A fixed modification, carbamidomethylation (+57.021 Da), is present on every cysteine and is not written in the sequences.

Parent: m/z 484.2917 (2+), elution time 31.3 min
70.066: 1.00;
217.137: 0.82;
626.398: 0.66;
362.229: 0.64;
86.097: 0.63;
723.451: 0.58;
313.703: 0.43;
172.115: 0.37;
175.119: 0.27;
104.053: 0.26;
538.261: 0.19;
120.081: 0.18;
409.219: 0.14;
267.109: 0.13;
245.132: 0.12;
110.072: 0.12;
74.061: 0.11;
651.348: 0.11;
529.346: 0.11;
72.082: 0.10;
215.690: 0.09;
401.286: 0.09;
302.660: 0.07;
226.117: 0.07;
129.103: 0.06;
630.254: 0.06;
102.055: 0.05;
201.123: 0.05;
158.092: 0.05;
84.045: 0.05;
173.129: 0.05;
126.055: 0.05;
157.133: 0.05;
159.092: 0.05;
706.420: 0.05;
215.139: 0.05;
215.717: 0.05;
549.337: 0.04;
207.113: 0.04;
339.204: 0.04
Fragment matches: 70.066 P immonium; 84.045 Q-NH3 immonium; 86.097 L/I immonium; 104.053 M immonium; 158.092 y1-NH3; 175.119 y1; 217.137 a2; 226.117 PQ internal; 245.132 b2; 313.703 y5²⁺; 339.204 PQL internal; 362.229 y6²⁺; 401.286 y3; 529.346 y4; 549.337 PPQLL internal; 626.398 y5; 706.420 y6-NH3; 723.451 y6
Plausible peptides:
1) MLPPQLLR, probability 99%
Elemental formula: C44H78N12O10S
Calculated monoisotopic mass: 966.5685 Da
Backbone bonds with an ion: 5 of 7

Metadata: The sample is from Echinococcus multilocularis. The sample: material: metacestode vesicle tissue; method: nanoLC C18, Q Exactive, data-dependent label-free. Proteolysis was carried out with trypsin. Method used for fragmentation: HCD.